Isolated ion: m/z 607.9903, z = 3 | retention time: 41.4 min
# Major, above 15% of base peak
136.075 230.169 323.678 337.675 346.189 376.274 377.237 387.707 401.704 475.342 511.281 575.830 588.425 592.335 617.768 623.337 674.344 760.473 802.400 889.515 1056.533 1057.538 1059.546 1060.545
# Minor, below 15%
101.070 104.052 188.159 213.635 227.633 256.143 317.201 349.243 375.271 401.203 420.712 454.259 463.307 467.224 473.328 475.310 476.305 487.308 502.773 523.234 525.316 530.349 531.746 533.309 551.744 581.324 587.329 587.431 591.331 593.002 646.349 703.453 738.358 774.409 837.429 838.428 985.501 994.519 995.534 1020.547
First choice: (tmt)-SHGYQMEGDLVK(tmt), 99%
Chemical formula: C74[13C]8H130N18[15N]2O24S; Theoretical neutral mass: 1820.9497 Da; Precursor mass error: -0.3 ppm; Explained intensity: 56%; Bond coverage: 11 of 11; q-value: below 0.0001; Species: Felis catus; Residues whose order the peaks leave open: none
Matched peaks:
101.070	immonium Q
104.052	immonium M
136.075	immonium Y
227.633	b2^2
230.169	whole tag
256.143	b3^2
317.201	b1
337.675	b4^2
376.274	y1
401.704	b5^2
454.259	b2
467.224	b6^2
475.342	y2
511.281	b3
523.234	b7-NH3^2
531.746	b7^2
551.744	b8-NH3^2
588.425	y3
617.768	b9^2
646.349	a4
674.344	b4
703.453	y4
760.473	y5
774.409	a5
802.400	b5
889.515	y6
1020.547	y7

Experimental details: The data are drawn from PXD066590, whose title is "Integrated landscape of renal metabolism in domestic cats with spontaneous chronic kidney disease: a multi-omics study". In terms of species, the sample is from Felis catus. Sample details: material: kidney cortex. Peptides were produced with trypsin as the protease. Run on Orbitrap Fusion Lumos.